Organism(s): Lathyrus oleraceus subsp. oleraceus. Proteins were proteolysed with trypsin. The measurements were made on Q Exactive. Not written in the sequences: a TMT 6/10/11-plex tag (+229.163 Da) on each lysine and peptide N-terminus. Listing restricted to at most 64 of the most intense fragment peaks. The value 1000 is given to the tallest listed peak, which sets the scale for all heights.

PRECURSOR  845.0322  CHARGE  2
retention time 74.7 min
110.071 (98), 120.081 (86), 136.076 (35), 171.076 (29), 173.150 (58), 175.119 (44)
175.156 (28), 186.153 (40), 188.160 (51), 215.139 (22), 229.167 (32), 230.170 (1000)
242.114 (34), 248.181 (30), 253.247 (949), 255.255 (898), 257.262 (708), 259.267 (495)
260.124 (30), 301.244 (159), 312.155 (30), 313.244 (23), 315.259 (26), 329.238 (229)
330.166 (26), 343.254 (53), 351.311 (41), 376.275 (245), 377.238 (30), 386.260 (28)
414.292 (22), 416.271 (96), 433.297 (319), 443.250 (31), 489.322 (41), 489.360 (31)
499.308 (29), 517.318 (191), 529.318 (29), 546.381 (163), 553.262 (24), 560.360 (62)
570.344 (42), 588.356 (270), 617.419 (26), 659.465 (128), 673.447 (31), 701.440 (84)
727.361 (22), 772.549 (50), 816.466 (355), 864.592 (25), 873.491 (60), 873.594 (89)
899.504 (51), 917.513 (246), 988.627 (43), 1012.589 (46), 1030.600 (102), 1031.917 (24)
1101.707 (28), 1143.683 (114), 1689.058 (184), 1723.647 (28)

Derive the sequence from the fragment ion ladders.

The neutral mass is 1688.050 Da for the 2+ precursor at m/z 845.0322.

y series | from C-terminus | start H2O + H+ (19.018):
y1 376.275: +357.257 = K(+229.16)
y2 433.297: +57.022 = G
y3 546.381: +113.084 = L/I
y4 659.465: +113.084 = L/I
y5 772.549: +113.084 = L/I
y6 873.594: +101.045 = T
y7 988.627: +115.033 = D
y8 1101.707: +113.080 = L/I
Step from the final y ion to the whole peptide (MH+): 587.35 = an unassigned stretch

For the b series, read from the N-terminus and start from a proton (1.007):
b1 329.238: +328.231 = V with the terminal +229.16
b2 416.271: +87.033 = S
b3 517.318: +101.047 = T
b4 588.356: +71.038 = A
b5 701.440: +113.084 = L/I
b6 816.466: +115.026 = D
b7 917.513: +101.047 = T
b8 1030.600: +113.087 = L/I
b9 1143.683: +113.083 = L/I
From the last b ion up to MH+ less water: 527.36 = an unassigned stretch

It matches VSTAIDTILIGK, which is 1688.049 Da by calculation. The mass differences alone cannot distinguish L from I.

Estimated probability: 99%
What each peak is:
  230.170 intact tag
  242.114 int STA-H2O
  260.124 int STA
  301.244 a1+
  312.155 int IDT-H2O
  329.238 b1+
  330.166 int IDT
  376.275 y1+
  416.271 b2+
  433.297 y2+
  443.250 int IDTI
  489.322 a3+
  499.308 b3-H2O+
  517.318 b3+
  546.381 y3+
  560.360 a4+
  570.344 b4-H2O+
  588.356 b4+
  659.465 y4+
  673.447 a5+
  701.440 b5+
  772.549 y5+
  816.466 b6+
  873.594 y6+
  899.504 b7-H2O+
  917.513 b7+
  988.627 y7+
  1012.589 b8-H2O+
  1030.600 b8+
  1101.707 y8+
  1143.683 b9+
  1689.058 precursor+